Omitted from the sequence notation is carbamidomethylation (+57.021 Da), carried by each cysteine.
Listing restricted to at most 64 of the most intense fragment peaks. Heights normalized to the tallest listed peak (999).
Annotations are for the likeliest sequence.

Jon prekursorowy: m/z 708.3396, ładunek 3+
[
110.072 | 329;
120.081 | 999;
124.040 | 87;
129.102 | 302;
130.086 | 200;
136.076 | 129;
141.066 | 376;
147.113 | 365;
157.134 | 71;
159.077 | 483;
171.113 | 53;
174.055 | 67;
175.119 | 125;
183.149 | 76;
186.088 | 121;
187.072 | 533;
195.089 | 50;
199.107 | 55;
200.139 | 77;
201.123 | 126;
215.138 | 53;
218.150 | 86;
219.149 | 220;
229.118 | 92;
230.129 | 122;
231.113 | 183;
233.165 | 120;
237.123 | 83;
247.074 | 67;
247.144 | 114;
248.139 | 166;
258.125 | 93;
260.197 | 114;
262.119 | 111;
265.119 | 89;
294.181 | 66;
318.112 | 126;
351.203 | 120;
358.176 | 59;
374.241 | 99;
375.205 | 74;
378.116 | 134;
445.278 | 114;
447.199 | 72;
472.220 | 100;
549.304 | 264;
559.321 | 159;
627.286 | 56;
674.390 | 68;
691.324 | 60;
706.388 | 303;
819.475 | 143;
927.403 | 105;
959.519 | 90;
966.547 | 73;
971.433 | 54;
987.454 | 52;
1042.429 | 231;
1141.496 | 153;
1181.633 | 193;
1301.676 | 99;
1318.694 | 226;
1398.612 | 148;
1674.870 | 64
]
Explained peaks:
120.081,immonium F
187.072,b2
159.077,a2
147.113,y1
110.072,immonium H
706.388,y6
129.102,y1-H2O
1318.694,y12
130.086,y1-NH3
1181.633,y11
559.321,y5
819.475,y7
378.116,internal MMD
201.123,internal DL-CO
318.112,b3
186.088,internal NA
260.197,y2
445.278,y4
262.119,internal FN
1301.676,y12-NH3
374.241,y3
229.118,internal DL
375.205,internal LFN
966.547,y8
447.199,internal FNAN
247.074,internal MD
1674.870,y15
195.089,internal HG
Sequences that fit:
1) GEMMDLQHGSAFLFNANIK (0.99)
PTMs: none
Formula: C93H143N25O28S2
Error: -0.3 ppm
Intensity explained: 59%
Bonds covered: 13 of 18
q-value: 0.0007
Observed mass: 2121.997 Da
Stretches of unproven order: G1-E2, D5-Q7, G9-A11

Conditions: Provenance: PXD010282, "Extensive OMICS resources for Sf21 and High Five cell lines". Organisms in this study: Spodoptera frugiperda and Trichoplusia ni. Digestion protease: trypsin. Multiply charged fragments may be listed at their singly charged m/z, since the data were charge-deconvoluted.